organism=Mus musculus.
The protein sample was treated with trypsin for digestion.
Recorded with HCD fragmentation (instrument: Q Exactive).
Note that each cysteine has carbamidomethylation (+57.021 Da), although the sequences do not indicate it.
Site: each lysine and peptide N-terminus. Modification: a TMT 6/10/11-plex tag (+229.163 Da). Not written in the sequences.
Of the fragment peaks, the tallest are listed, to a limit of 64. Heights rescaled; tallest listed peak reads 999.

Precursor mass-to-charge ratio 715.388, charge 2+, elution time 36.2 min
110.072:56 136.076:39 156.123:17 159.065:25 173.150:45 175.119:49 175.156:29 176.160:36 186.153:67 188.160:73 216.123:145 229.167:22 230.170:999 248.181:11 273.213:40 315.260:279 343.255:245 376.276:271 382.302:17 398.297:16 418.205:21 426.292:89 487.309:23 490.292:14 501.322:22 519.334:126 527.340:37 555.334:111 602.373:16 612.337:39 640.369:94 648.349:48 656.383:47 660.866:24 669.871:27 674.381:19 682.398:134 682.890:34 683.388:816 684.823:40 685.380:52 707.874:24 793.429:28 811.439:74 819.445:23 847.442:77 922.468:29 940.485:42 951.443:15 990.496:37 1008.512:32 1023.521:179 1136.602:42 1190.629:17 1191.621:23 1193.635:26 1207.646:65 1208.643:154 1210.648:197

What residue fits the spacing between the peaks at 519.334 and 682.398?
A gap of 163.064 fits tyrosine (Y), residue mass 163.063.

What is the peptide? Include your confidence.
LM[Oxidation]EEYE[Methyl]K (strong)

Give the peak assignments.
376.276 is y1; 519.334 is y2; 682.398 is y3; 811.439 is y4; 940.485 is y5; 343.255 is b1; 490.292 is b2; 501.322 is y2-H2O; 793.429 is y4-H2O; 922.468 is y5-H2O; 1023.521 is y6-CH4SO; 426.292 is b2-CH4SO; 555.334 is b3-CH4SO; 847.442 is b5-CH4SO; 990.496 is b6-CH4SO; 315.260 is a1; 683.388 is parent-CH4SO(2+); 136.076 is Y immonium; 230.170 is tag ion

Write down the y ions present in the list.
y1, y2, y3, y4 and y5.